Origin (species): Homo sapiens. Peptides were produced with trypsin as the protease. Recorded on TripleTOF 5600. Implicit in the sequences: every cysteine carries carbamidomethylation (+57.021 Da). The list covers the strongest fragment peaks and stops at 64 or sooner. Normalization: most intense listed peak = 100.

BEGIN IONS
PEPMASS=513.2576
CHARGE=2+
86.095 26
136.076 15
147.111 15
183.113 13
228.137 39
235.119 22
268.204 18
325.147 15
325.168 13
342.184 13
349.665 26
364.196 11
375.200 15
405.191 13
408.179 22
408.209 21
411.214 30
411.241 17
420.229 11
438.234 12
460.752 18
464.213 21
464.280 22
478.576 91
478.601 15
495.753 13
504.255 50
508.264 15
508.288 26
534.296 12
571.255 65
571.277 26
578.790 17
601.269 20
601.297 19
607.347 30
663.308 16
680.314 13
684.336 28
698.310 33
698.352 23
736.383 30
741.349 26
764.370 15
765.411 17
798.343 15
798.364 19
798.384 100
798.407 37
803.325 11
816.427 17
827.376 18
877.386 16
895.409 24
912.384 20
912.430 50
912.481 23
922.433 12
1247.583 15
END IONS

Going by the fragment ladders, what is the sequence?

The 2+ precursor at m/z 513.2576 corresponds to a neutral mass of 1024.501 Da.

y series (read from the C-terminus; start 19.018, water plus a proton):
y1 147.111: +128.093 = K
y? 571.255: +424.144 = a gap, not read here
y? 684.336: +113.081 = L/I
y? 741.349: +57.013 = G
y? 798.384: +57.035 = G
y? 912.430: +114.046 = N
What remains between the final y ion and the whole peptide (MH+)? 113.08 = L/I

Putting the steps together: LNGGL(424.144 Da)K. This is not a full sequence. L = Leu or Ile.

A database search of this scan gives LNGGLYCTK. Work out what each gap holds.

YC(cam)T weighs 424.142, for the gap of 424.144.
The peptide's calculated mass is 1024.501 Da.

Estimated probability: 0.99
Fragment assignments: immonium L/I (86.095) | immonium Y (136.076) | y1 (147.111) | b2 (228.137) | b4-NH3 (325.147) | b5-NH3 (438.234) | precursor-H2O^2 (504.255) | y4 (571.255) | b6-NH3 (601.297) | y5 (684.336) | y6 (741.349) | y7 (798.384) | y8-NH3 (895.409) | y8 (912.430)